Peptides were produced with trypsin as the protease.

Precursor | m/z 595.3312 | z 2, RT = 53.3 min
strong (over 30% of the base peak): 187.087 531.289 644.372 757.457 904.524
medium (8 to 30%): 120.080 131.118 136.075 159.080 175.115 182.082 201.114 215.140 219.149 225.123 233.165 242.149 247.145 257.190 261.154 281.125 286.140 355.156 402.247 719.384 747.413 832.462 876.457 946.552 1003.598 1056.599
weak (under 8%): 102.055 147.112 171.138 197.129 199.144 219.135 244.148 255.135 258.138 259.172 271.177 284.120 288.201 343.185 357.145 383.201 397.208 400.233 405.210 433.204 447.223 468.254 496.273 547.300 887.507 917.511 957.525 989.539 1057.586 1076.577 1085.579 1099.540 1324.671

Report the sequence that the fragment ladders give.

For the precursor at m/z 595.3312 in charge state 2+, the neutral mass is 1188.648 Da.

y-ion ladder, read starting at the C-terminus, from H2O plus a proton (19.018):
y2 288.201: +269.183 = a mass that would fit L/I + R
y3 402.247: +114.046 = N
y4 531.289: +129.042 = E
y5 644.372: +113.083 = L/I
y6 757.457: +113.085 = L/I
y7 904.524: +147.067 = F
y8 1003.598: +99.074 = V
From the final y ion to the full peptide (MH+): 186.06 = a mass that would fit A + D, or E + G

b series, read from the N-terminus, beginning at a proton (1.007):
b 286.140: +285.133 = a mass that would fit E + R, or V + W
b 433.204: +147.064 = F

That gives <186.06>VFLLEN<269.183>; these steps do not settle the rest. Each L may be isoleucine.

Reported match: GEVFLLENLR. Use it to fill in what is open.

GE weighs 186.064, for the gap of 186.06.
LR weighs 269.185, for the gap of 269.183.
Total: 1188.650 Da calculated, 1188.648 Da from the precursor.

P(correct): 0.99
Marked peaks:
mz,ion
102.055,imm E
120.080,imm F
219.149,int(VF-CO)
247.145,int(VF)
271.177,y2-NH3
286.140,b3
288.201,y2
402.247,y3
405.210,a4
433.204,b4
531.289,y4
644.372,y5
757.457,y6
887.507,y7-NH3
904.524,y7
1003.598,y8